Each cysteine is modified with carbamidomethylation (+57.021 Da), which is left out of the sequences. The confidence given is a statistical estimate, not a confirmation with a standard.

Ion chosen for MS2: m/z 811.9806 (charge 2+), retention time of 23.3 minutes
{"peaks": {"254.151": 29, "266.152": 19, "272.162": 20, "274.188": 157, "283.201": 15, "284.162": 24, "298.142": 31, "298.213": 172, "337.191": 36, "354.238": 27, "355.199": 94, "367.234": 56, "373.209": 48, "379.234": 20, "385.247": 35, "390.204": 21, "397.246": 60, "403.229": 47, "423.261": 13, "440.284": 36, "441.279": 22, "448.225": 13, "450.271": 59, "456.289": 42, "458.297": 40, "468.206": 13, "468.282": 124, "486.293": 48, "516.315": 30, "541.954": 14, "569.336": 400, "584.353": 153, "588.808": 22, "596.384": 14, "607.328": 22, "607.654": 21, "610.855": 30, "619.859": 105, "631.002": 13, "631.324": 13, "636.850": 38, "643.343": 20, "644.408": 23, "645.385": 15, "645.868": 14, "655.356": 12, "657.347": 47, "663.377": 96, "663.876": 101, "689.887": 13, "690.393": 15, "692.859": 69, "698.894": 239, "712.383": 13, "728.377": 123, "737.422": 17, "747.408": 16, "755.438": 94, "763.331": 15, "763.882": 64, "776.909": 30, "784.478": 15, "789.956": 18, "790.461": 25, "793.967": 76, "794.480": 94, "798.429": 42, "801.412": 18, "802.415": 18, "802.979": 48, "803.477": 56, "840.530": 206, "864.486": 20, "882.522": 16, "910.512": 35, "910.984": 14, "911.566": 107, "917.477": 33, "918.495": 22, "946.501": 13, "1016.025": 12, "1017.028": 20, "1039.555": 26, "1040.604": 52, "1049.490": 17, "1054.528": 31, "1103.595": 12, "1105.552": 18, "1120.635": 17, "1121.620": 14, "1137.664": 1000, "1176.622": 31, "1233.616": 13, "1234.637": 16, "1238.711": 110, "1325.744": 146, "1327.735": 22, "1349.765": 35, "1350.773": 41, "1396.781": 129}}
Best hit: ILASTPEAPVKIEVR
How sure: high, 99%
Modified residues: none; Formula: C73H127N19O22; Calculated mass: 1621.9403 Da; Explained intensity: 67%; Bonds covered: 12 of 14; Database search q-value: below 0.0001; Stretches of unproven order: P9-V10, V14-R15
Assignments:
254.151	int LAS-H2O
272.162	int LAS
274.188	y2
298.142	int PEA
298.213	b3
367.234	b4-H2O
373.209	int LAST
385.247	b4
403.229	y3
456.289	y8++
458.297	a5
468.282	b5-H2O
486.293	b5
516.315	y4
569.336	y10++
619.859	y11++
644.408	y5
663.377	y12++
663.876	y12++ isotope
689.887	y13-H2O++
690.393	y13-H2O++ isotope
698.894	y13++
712.383	b7
755.438	y14++
802.979	parent-H2O++
803.477	parent-H2O++ isotope
840.530	y7
911.566	y8
1040.604	y9
1120.635	y10-NH3
1137.664	y10
1238.711	y11
1325.744	y12
1349.765	b13
1350.773	b13 isotope
1396.781	y13

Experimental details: Organism(s): Myxococcus xanthus DK 1622. The study asks how the phosphorylated single-domain response regulator EpsW activates exopolysaccharide biosynthesis in Myxococcus xanthus. It compares whole-cell proteomes of an epsW deletion mutant and wild type, and uses MiniTurbo proximity labelling (mTurbo-EpsW versus an sfGFP-mTurbo control) in wild type, difE and difD difG mutant backgrounds to find EpsW interaction partners. Conditions of this sample: strain: DK1622 background; material: cells. The digestion used trypsin. Note that the data were acquired on Orbitrap Exploris 480 with HCD fragmentation.